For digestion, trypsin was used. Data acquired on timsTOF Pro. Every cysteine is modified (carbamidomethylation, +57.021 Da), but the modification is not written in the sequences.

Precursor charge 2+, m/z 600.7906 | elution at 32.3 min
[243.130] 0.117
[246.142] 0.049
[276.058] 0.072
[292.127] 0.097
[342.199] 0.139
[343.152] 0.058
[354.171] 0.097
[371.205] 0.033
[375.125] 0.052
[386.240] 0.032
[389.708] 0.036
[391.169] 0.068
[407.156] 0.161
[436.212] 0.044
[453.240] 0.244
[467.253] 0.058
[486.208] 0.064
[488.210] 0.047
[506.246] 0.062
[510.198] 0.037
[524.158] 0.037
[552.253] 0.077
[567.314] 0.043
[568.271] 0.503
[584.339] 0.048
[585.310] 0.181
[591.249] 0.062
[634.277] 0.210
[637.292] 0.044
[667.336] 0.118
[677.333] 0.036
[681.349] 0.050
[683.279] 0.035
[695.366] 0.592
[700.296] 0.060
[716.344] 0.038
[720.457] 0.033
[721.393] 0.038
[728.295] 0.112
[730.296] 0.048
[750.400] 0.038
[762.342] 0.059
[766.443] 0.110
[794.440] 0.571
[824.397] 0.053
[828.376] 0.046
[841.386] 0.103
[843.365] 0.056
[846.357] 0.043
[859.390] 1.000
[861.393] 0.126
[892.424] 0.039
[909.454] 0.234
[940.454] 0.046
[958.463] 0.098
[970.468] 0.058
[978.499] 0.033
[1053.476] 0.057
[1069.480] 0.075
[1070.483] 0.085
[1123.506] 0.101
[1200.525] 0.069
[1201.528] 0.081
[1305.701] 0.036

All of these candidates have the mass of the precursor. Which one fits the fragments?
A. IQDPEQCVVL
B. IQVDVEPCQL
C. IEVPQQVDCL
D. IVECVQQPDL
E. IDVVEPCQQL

It is C, IEVPQQVDCL. Counting the matched b and y ions gives 1 for A, 1 for B, 13 for C, 3 for D and 1 for E.

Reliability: secure, 99%
Identified fragments: 859.390 y7; 695.366 b6; 794.440 b7; 568.271 internal PQQVD; 453.240 internal VPQQ; 909.454 b8; 634.277 y5; 407.156 y3; 342.199 b3; 243.130 b2; 728.295 internal PQQVDC; 766.443 a7; 841.386 y7-H2O; 958.463 y8; 354.171 internal PQQ; 292.127 y2; 1070.483 y9-NH3; 1069.480 b9; 762.342 y6; 488.210 y4-H2O; 940.454 y8-H2O; 567.314 b5; 892.424 b8-NH3